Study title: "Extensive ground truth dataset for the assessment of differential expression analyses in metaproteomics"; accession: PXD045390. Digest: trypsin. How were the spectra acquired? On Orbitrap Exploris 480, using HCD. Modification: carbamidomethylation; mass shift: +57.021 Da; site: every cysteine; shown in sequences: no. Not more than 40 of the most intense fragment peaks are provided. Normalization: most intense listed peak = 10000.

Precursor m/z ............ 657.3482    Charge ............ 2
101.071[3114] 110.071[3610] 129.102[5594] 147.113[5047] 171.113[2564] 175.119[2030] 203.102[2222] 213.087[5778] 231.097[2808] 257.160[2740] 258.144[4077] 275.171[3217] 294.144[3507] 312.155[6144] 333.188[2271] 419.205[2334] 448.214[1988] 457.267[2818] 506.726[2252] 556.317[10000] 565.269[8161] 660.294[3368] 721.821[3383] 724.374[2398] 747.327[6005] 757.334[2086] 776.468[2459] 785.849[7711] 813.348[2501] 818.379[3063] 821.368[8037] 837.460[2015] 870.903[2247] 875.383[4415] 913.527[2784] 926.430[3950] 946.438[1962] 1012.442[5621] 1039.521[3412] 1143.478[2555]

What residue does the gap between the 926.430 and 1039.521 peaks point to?
Taking the difference yields 113.091, in agreement with leucine or isoleucine (L/I), residue mass 113.084.

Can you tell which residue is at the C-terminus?
Lysine, K.

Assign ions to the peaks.
147.113 (y_1), 275.171 (y_2), 776.468 (y_6), 913.527 (y_7), 457.267 (y_7 2+), 556.317 (y_9 2+), 813.348 (b_7), 926.430 (b_8), 1039.521 (b_9), 129.102 (y_1-H2O), 257.160 (y_2-H2O), 258.144 (y_2-NH3), 724.374 (internal-PTHQFL), 101.071 (immonium Q), 110.071 (immonium H)

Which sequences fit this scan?
SDPTHQFLIQK
Posterior probability: 0.99

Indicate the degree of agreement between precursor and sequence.
The calculated m/z comes out at 657.3461, for an error of +3.3 ppm.